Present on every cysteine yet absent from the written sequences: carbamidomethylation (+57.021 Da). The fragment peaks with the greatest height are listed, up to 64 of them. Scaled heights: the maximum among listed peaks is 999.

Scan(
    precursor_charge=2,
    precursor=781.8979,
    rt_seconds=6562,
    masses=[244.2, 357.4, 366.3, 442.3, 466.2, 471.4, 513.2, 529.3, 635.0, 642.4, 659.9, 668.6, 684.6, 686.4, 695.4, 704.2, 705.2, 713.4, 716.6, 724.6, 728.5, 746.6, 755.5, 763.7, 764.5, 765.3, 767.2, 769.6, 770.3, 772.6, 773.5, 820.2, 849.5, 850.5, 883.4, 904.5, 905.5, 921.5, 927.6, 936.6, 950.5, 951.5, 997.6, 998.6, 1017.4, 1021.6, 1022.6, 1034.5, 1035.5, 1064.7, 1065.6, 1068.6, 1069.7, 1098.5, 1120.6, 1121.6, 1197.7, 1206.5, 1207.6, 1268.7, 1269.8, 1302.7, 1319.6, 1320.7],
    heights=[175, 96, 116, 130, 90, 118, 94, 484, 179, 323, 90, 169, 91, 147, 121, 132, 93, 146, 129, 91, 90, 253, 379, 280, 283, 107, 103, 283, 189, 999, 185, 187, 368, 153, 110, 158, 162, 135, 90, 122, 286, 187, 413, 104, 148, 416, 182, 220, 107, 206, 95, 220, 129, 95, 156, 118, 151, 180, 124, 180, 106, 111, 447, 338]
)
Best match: MYAEANQLLGDIPK
Chance of being right: 99%
Modified residues: none
Calculated mass: 1561.7810 Da
Precursor error: +0.1 ppm
Explained intensity: 50%
Bond coverage: 11 of 13
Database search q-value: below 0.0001
Precursor neutral mass: 1561.781 Da
Order not shown by the fragments: G10-D11, P13-K14
Peak annotations: 244.2 (y2+) | 357.4 (y3+) | 366.3 (b3+) | 442.3 (y8++) | 529.3 (y5+) | 635.0 (y12++) | 642.4 (y6+) | 716.6 (y13++) | 755.5 (y7+) | 772.6 (parent-H2O++) | 883.4 (y8+) | 921.5 (b8+) | 997.6 (y9+) | 998.6 (y9+ iso1) | 1017.4 (b9-NH3+) | 1034.5 (b9+) | 1035.5 (b9+ iso1) | 1068.6 (y10+) | 1069.7 (y10+ iso1) | 1197.7 (y11+) | 1206.5 (b11+) | 1207.6 (b11+ iso1) | 1268.7 (y12+) | 1269.8 (y12+ iso1) | 1302.7 (b12-NH3+) | 1319.6 (b12+) | 1320.7 (b12+ iso1)

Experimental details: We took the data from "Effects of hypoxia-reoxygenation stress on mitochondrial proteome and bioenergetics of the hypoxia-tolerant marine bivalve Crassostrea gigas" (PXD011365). Sample: Magallana gigas. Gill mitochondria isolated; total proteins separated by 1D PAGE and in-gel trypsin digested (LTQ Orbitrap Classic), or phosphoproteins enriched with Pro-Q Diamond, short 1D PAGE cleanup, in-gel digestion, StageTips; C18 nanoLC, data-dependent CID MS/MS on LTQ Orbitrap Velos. Experimental condition: material: gill mitochondria; extract: phosphoprotein-enriched mitochondrial proteins. Proteolysis was carried out with trypsin. Fragmentation by CID. Fragments were measured at unit resolution, so match them within 0.5 m/z.